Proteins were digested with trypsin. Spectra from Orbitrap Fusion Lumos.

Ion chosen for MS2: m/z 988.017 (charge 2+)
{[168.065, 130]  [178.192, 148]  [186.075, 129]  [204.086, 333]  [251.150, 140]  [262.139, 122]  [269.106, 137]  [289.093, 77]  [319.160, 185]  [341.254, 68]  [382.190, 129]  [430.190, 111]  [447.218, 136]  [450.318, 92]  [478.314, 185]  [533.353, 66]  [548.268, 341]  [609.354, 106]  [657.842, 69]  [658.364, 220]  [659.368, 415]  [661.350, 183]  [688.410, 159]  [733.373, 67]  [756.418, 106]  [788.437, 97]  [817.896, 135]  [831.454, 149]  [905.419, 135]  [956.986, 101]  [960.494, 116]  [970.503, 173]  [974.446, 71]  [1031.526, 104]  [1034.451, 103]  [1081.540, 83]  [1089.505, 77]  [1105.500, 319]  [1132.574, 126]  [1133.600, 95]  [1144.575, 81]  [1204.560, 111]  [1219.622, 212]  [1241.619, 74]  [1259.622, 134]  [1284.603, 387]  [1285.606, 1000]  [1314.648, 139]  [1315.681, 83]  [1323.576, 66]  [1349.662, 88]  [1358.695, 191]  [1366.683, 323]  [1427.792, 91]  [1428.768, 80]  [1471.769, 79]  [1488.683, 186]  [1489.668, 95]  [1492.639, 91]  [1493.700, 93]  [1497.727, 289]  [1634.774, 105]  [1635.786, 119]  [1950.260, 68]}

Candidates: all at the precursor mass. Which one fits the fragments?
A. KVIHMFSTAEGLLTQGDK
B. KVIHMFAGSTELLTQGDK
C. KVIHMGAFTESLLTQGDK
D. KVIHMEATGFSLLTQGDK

Candidate A: KVIHMFSTAEGLLTQGDK. Matched b and y ion counts: 21 for A, 16 for B, 14 for C and 14 for D.

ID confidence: 0.99
Assigned peaks:
262.139 → y2+ +DK
319.160 → y3+ +G
447.218 → y4+ +Q
548.268 → y5+ +T
661.350 → y6+ +L
831.454 → y8+ +GL
960.494 → y9+ +E
1031.526 → y10+ +A
1132.574 → y11+ +T
1219.622 → y12+ +S
1366.683 → y13+ +F
1497.727 → y14+ +M
1634.774 → y15+ +H
817.896 → y15++
341.254 → b3+ +KVI
478.314 → b4+ +H
609.354 → b5+ +M
756.418 → b6+ +F
1144.575 → b10+
657.842 → b12++ +GL
1427.792 → b13+ +L
430.190 → y4-NH3+
1349.662 → y13-NH3+
450.318 → a4+
382.190 → IHM internal
1635.786 → y15+ isotope
Likely also present: KTFPTVNPSTGEVIC(cam)QVAEGDKEDVDK, 3+, precursor 988.48. Ions: y6+ 733.373, y8+ 905.419, y10+ 1105.500, y11+ 1204.560, b12+ 1259.622, b13+ 1358.695, b14+ 1471.769